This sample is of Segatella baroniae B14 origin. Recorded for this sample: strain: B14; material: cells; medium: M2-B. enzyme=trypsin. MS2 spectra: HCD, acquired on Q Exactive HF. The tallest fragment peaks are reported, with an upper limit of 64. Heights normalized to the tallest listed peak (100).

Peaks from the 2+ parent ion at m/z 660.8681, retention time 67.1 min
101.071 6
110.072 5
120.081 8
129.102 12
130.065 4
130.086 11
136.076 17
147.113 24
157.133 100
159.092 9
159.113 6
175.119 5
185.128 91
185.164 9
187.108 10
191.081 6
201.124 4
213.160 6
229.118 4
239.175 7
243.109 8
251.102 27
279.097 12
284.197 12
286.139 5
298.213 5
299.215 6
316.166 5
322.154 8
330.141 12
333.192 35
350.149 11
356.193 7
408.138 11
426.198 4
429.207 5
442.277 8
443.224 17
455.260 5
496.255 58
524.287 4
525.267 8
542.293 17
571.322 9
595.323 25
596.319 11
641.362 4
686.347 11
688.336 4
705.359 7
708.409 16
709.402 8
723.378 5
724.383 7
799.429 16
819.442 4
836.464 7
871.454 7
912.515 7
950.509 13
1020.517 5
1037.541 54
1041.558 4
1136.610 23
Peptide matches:
1. ALVSNQLVYWK: high, 99%
PTMs: none | Precursor mass error: -1.6 ppm | Matched intensity: 72% | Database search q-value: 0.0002 | Source protein: alpha-L-rhamnosidase (PBR_1225, D8DV25) | Taxon: Segatella baroniae | Residues the ladder does not order: A1-L2
What each peak is:
101.071 imm(Q)
129.102 y1-H2O
130.086 y1-NH3
136.076 imm(Y)
147.113 y1
157.133 a2
159.092 imm(W)
159.113 VS-CO internal
185.128 b2
185.164 LV-CO internal
187.108 VS internal
213.160 LV internal
243.109 NQ internal
284.197 b3
316.166 y2-NH3
322.154 YW-CO internal
330.141 SNQ internal
333.192 y2
350.149 YW internal
356.193 NQL internal
429.207 VSNQ internal
443.224 SNQL internal
455.260 NQLV internal
496.255 y3
595.323 y4
708.409 y5
819.442 y6-NH3
836.464 y6
950.509 y7
1020.517 y8-NH3
1037.541 y8
1136.610 y9